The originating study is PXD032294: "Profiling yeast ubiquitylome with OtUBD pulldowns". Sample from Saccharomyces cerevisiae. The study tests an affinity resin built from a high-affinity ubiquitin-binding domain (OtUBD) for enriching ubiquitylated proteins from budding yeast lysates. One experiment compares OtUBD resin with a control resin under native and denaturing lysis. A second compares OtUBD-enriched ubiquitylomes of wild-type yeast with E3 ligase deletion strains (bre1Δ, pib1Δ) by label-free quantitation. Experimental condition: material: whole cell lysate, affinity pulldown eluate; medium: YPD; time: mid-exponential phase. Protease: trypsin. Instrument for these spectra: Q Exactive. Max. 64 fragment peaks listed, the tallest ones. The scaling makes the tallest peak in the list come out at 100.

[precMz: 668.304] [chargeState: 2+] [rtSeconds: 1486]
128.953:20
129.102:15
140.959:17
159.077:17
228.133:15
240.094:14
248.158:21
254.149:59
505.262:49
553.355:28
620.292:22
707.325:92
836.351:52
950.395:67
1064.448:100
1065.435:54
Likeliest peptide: GTINNESDEQTK
Match confidence: 0.99
Other candidates: none found
Mods: none
Molecular formula: C52H86N16O25
Calculated monoisotopic mass: 1334.5950 Da
Intensity explained: 79%
Source protein: Inositol monophosphatase 1 (INM1, P38710)
Position in protein: 268-279
Species: Saccharomyces cerevisiae
Measured neutral mass: 1334.593 Da
Stretches of unproven order: G1-T2, E9-Q10, T11-K12
Ions assigned: 1064.448 y9; 707.325 y6; 950.395 y8; 254.149 b3-H2O; 836.351 y7; 505.262 y4; 620.292 y5; 248.158 y2; 159.077 b2; 228.133 IN internal; 129.102 y1-H2O